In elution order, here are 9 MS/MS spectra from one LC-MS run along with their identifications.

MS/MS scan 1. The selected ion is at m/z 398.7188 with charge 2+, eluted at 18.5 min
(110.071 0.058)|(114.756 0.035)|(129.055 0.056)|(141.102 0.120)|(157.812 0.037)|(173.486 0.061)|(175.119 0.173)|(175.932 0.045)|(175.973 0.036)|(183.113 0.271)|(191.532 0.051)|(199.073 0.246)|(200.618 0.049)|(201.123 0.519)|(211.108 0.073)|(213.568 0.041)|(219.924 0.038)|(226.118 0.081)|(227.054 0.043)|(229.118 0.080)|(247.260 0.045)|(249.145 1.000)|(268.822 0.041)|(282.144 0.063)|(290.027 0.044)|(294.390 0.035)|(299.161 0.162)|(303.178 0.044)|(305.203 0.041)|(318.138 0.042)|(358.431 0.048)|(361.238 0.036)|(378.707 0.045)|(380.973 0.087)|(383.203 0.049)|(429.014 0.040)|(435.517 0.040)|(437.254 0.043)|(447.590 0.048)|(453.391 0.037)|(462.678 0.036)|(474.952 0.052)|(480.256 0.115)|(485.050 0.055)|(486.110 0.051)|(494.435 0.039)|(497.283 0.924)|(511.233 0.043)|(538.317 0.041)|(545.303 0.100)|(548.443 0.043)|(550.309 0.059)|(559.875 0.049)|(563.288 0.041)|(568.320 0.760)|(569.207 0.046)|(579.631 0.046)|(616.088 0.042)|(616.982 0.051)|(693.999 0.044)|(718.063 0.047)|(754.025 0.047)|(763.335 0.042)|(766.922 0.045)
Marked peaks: 175.119 -> y1+ +R | 303.178 -> y2+ +Q | 497.283 -> y4+ +PP | 249.145 -> y4++ | 568.320 -> y5+ +A | 229.118 -> b2+ +EV | 383.203 -> y3-NH3+ | 480.256 -> y4-NH3+ | 211.108 -> b2-H2O+ | 282.144 -> b3-H2O+ | 201.123 -> a2+ | 226.118 -> int. PQ
Rank 1: EVAPPQR, very strong

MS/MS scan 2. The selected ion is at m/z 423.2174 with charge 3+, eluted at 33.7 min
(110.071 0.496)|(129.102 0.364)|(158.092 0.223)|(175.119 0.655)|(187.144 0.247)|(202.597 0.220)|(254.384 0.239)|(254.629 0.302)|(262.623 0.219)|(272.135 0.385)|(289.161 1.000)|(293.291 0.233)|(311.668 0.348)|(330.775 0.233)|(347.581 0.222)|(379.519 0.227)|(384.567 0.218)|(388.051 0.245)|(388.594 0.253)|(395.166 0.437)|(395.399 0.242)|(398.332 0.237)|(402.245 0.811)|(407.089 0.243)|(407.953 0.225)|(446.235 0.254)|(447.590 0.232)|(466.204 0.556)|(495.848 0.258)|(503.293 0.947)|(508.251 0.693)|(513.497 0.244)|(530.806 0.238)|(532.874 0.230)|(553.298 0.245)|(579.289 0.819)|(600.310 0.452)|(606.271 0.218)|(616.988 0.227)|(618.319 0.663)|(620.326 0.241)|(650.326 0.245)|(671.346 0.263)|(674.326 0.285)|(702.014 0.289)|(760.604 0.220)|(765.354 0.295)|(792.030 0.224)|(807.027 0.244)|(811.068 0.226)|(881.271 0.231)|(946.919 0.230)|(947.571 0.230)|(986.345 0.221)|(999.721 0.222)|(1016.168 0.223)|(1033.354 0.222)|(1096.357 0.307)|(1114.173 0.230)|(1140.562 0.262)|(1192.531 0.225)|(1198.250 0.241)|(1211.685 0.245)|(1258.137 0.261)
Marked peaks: 175.119 -> y1+ +R | 289.161 -> y2+ +N | 402.245 -> y3+ +L | 503.293 -> y4+ +T | 618.319 -> y5+ +D | 508.251 -> b5+ | 254.629 -> b5++ | 579.289 -> b6+ +A | 650.326 -> b7+ +A | 765.354 -> b8+ +D | 158.092 -> y1-NH3+ | 272.135 -> y2-NH3+ | 600.310 -> y5-H2O+ | 671.346 -> y6-H2O+ | 395.166 -> int. AHAD | 110.071 -> immonium H
Rank 1: LAHADAADTLNR, very strong

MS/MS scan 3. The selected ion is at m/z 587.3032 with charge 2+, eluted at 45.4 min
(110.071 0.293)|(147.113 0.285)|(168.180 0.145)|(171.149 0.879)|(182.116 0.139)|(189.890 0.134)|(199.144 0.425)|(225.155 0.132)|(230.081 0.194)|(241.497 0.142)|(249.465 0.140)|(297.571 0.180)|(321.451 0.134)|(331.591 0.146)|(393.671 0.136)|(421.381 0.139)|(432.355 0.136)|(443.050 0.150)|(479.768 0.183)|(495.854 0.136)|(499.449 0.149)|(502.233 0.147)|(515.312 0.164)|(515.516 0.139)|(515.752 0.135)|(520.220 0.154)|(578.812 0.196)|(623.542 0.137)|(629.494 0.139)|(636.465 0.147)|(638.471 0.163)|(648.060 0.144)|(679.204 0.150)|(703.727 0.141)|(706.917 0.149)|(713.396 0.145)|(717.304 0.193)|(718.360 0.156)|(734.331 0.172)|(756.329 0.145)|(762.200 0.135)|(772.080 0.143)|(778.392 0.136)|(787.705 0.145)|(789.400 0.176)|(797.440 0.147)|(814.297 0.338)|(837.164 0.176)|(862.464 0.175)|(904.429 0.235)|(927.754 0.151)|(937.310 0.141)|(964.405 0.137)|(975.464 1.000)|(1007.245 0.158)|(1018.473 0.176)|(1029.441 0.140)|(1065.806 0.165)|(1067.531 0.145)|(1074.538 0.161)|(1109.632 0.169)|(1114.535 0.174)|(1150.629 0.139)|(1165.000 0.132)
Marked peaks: 147.113 -> y1+ +K | 718.360 -> y6+ | 789.400 -> y7+ +A | 904.429 -> y8+ +D | 975.464 -> y9+ +A | 1074.538 -> y10+ +V | 199.144 -> b2+ +VV | 171.149 -> a2+
Rank 1: VVADAELEEAK, very strong

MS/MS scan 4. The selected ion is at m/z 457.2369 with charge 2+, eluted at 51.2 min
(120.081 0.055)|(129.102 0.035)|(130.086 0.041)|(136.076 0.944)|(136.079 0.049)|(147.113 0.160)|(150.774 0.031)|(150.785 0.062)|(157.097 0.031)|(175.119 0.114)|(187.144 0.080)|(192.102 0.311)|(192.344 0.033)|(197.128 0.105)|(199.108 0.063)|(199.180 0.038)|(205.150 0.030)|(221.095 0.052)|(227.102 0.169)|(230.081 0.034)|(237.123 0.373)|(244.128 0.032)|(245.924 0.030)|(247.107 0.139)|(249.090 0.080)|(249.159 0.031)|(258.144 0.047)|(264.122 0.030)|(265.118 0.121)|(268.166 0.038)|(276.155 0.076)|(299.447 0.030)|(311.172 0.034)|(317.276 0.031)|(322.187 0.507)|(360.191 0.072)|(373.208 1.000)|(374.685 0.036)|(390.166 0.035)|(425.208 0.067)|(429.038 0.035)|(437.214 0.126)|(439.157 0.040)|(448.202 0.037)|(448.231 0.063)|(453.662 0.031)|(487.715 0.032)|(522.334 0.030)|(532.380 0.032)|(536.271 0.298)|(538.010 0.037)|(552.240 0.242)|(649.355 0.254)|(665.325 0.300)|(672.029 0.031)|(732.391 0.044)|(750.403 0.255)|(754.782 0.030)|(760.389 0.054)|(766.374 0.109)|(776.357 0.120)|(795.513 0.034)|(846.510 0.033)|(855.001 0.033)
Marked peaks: 147.113 -> y1+ +K | 276.155 -> y2+ +E | 373.208 -> y3+ +P | 536.271 -> y4+ +Y | 649.355 -> y5+ +L | 750.403 -> y6+ +T | 265.118 -> b2+ +YT | 129.102 -> y1-H2O+ | 130.086 -> y1-NH3+ | 258.144 -> y2-H2O+ | 732.391 -> y6-H2O+ | 247.107 -> b2-H2O+ | 360.191 -> b3-H2O+ | 237.123 -> a2+ | 448.231 -> precursor-H2O++ | 199.108 -> int. PE-CO | 227.102 -> int. PE | 390.166 -> int. YPE | 136.076 -> immonium Y
Rank 1: YTLYPEK, very strong

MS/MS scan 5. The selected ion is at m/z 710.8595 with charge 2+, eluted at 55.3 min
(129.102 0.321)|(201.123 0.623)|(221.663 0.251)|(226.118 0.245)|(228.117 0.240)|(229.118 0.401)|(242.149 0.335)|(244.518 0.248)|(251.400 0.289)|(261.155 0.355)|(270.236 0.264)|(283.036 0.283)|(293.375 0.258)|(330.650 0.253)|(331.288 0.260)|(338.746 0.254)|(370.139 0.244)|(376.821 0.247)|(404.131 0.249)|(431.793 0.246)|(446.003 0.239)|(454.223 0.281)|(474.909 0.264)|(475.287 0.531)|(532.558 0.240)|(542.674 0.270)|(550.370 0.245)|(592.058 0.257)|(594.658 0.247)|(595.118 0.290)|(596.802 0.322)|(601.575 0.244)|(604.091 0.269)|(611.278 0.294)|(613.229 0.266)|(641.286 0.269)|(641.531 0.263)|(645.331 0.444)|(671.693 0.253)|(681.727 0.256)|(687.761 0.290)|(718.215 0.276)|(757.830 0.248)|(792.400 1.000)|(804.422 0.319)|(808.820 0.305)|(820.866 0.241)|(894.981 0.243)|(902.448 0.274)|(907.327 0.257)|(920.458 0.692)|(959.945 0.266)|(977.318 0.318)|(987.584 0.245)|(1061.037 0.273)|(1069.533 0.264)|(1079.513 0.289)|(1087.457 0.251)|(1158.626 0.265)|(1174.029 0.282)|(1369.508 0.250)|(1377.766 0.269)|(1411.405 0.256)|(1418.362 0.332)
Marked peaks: 261.155 -> y2+ +NK | 475.287 -> y4+ +TL | 804.422 -> y7+ +NSQ | 1079.513 -> y9+ +QM(+15.99) | 596.802 -> y10++ +L | 229.118 -> b2+ +DL | 129.102 -> y1-H2O+ | 201.123 -> a2+
Rank 1: DLLQM(+15.99)NSQTLNK, strong

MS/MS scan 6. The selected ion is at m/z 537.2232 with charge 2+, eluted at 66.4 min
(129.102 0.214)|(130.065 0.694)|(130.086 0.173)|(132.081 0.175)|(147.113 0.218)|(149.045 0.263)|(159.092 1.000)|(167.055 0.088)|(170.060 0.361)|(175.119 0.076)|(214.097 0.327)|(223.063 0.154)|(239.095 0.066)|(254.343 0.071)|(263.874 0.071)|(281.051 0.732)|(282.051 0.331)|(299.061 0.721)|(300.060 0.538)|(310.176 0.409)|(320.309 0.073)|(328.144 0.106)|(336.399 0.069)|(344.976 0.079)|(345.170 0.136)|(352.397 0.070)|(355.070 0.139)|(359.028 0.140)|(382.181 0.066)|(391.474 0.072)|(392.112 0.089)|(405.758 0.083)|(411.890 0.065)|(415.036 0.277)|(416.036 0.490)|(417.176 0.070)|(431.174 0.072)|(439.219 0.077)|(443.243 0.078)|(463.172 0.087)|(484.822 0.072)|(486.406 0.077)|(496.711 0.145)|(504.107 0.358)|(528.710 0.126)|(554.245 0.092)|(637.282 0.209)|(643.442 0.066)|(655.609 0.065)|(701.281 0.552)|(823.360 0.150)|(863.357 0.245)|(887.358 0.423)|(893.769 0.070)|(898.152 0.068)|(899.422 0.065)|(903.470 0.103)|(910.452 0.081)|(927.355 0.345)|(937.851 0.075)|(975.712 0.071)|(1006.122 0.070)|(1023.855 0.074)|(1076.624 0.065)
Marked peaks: 147.113 -> y1+ +K | 310.176 -> y2+ +Y | 439.219 -> y3+ +E | 554.245 -> y4+ +D | 701.281 -> y5+ +M(+15.99) | 887.358 -> y6+ +W | 129.102 -> y1-H2O+ | 130.086 -> y1-NH3+ | 637.282 -> y5-CH4SO+ | 823.360 -> y6-CH4SO+ | 345.170 -> a2+ | 528.710 -> precursor-NH3++ | 392.112 -> int. M(+15.99)DE | 159.092 -> immonium W
Rank 1: WWM(+15.99)DEYK, very strong

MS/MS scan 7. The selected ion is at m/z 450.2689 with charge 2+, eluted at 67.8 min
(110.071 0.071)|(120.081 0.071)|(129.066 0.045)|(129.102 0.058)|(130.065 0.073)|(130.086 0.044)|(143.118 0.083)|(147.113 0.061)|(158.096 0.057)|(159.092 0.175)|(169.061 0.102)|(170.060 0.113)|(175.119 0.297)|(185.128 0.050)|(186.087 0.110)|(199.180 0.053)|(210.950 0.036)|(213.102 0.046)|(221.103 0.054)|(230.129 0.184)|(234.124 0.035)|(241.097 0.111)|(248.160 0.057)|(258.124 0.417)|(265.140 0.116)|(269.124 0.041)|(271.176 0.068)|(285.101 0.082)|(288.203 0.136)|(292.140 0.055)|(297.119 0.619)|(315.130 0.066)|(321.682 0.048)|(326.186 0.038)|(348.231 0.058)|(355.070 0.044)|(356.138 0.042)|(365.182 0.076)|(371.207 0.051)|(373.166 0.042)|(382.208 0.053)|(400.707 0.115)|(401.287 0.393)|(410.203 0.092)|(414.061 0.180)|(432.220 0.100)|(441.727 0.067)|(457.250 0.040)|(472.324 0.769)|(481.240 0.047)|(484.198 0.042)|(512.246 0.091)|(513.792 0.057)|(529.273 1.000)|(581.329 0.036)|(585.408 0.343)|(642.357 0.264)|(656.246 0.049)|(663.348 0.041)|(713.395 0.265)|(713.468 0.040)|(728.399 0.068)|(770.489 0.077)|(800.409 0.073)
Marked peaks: 175.119 -> y1+ +R | 288.203 -> y2+ +L | 401.287 -> y3+ +L | 472.324 -> y4+ +A | 585.408 -> y5+ +L | 713.468 -> y6+ +Q | 770.489 -> y7+ +G | 315.130 -> b3+ +EGQ | 271.176 -> y2-NH3+ | 169.061 -> b2-H2O+ | 297.119 -> b3-H2O+ | 410.203 -> b4-H2O+ | 481.240 -> b5-H2O+
Rank 1: EGQLALLR, very strong

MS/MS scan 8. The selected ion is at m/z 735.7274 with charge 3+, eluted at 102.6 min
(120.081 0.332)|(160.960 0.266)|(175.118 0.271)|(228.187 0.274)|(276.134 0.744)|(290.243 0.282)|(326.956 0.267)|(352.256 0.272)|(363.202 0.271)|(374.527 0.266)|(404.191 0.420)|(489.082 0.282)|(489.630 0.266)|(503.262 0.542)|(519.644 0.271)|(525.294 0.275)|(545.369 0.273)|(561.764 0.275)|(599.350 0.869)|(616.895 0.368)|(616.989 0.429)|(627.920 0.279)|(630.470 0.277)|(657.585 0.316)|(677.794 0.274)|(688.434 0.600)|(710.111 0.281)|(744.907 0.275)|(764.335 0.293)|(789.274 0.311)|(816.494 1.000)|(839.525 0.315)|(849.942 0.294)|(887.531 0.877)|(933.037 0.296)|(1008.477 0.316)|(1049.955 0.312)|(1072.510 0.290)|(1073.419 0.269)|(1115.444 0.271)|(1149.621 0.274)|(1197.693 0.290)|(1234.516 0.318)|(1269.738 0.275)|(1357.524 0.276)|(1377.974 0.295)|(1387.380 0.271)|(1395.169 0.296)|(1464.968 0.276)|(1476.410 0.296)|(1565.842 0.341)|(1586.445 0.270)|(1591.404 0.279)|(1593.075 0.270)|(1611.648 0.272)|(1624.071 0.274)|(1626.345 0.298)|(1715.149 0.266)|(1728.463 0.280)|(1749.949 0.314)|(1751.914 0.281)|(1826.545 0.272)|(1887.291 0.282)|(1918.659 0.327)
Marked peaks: 175.118 -> y1+ +R | 688.434 -> y6+ | 816.494 -> y7+ +Q | 887.531 -> y8+ +A | 1197.693 -> y11+ +PNV | 599.350 -> y11++ | 276.134 -> b2+ +FQ | 404.191 -> b3+ +Q | 503.262 -> b4+ +V | 1008.477 -> b8+ | 120.081 -> immonium F
Rank 1: FQQVYVDQPNVAQTVSILR, strong

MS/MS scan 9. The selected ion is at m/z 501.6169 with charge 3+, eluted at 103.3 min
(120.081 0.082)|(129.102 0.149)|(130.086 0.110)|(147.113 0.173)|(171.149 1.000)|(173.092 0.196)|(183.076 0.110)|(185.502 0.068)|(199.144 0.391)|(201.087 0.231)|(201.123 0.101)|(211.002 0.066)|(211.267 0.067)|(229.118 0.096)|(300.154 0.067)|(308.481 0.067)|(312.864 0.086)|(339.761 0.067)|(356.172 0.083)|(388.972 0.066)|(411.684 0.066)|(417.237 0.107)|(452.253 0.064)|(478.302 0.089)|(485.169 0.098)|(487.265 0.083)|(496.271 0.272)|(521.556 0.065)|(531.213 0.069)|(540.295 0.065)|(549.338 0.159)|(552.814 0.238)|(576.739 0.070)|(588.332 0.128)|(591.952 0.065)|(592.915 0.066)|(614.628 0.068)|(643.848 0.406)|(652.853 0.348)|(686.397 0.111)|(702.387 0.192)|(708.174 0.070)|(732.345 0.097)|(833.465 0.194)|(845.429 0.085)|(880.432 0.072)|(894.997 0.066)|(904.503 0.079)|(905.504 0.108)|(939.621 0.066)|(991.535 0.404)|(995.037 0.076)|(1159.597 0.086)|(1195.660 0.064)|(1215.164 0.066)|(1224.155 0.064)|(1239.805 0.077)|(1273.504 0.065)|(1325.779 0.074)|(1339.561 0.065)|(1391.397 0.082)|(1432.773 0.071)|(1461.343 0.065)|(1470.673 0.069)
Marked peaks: 147.113 -> y1+ +K | 478.302 -> y4+ +AFL | 549.338 -> y5+ +A | 686.397 -> y6+ +H | 833.465 -> y7+ +F | 417.237 -> y7++ | 904.503 -> y8+ +A | 991.535 -> y9+ +S | 496.271 -> y9++ | 552.814 -> y10++ +L | 588.332 -> y11++ +A | 652.853 -> y12++ +E | 702.387 -> y13++ +V | 199.144 -> b2+ +VV | 129.102 -> y1-H2O+ | 130.086 -> y1-NH3+ | 487.265 -> y9-H2O++ | 643.848 -> y12-H2O++ | 171.149 -> a2+ | 173.092 -> int. EA-CO | 183.076 -> int. EA-H2O | 201.087 -> int. EA | 201.123 -> int. LS | 229.118 -> int. VE | 300.154 -> int. VEA | 356.172 -> int. AFH | 120.081 -> immonium F
Rank 1: VVEALSAFHAAFLK, very strong

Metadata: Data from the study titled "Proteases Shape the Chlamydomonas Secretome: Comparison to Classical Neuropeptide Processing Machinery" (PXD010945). The sample analysed here came from Chlamydomonas reinhardtii. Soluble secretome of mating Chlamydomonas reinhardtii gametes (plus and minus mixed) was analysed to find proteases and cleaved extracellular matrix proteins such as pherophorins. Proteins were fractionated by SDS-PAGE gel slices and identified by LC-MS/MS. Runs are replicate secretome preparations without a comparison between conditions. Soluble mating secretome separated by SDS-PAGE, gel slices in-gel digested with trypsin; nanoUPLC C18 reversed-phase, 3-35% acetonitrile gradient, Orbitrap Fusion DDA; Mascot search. Recorded for this sample: material: soluble secretome of mating gametes; extract: SDS-PAGE gel slice, tryptic digest. Protein digestion was performed with trypsin. Note that the instrument was Orbitrap Fusion.